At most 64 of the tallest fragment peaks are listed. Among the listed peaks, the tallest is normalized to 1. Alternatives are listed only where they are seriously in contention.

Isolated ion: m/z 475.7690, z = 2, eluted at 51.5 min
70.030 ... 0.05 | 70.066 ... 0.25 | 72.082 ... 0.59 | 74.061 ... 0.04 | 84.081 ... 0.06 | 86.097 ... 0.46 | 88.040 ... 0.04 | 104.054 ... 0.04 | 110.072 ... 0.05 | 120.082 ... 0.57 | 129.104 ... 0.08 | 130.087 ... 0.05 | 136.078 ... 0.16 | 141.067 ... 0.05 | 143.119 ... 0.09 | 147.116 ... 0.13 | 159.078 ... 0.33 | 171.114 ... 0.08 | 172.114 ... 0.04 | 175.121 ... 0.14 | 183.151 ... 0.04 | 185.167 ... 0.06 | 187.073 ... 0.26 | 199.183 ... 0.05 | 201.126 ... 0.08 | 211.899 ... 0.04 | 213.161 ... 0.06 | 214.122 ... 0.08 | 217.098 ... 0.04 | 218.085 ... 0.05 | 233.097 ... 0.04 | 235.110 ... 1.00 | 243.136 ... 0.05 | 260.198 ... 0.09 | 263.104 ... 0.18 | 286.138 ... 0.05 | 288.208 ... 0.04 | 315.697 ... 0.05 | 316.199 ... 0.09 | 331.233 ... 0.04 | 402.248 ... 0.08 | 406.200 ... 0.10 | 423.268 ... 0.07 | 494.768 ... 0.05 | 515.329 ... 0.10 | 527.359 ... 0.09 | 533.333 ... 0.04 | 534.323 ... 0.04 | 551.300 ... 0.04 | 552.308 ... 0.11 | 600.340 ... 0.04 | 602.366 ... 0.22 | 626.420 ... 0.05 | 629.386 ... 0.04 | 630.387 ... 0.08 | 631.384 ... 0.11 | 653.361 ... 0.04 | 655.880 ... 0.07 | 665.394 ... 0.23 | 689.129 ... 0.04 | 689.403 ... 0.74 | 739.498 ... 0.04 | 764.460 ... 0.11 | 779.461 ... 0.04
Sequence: DAVLEYLK (almost certain, 99%)
PTMs: none
Formula: C44H71N9O14
Calculated monoisotopic mass: 949.5120 Da
Share of listed intensity explained: 35%
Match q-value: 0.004
Protein: Moesin (MSN, P26038)
Position in protein: 186-193
Taxon: Homo sapiens
Observed mass: 949.523 Da
Identified fragments: 72.082 imm. V | 84.081 imm. K-NH3 | 86.097 imm. L/I | 88.040 a1 | 129.104 y1-H2O | 130.087 y1-NH3 | 136.078 imm. Y | 147.116 y1 | 159.078 a2 | 187.073 b2 | 260.198 y2 | 286.138 b3 | 406.200 LEY internal | 423.268 y3 | 552.308 y4 | 665.394 y5 | 764.460 y6

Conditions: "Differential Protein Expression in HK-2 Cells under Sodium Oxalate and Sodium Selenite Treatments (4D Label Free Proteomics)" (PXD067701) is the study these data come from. The sample comes from Homo sapiens. Experimental condition: strain: HK-2; material: cells. enzyme=trypsin. Mass spectrometer: Q Exactive. Fragmentation method: HCD.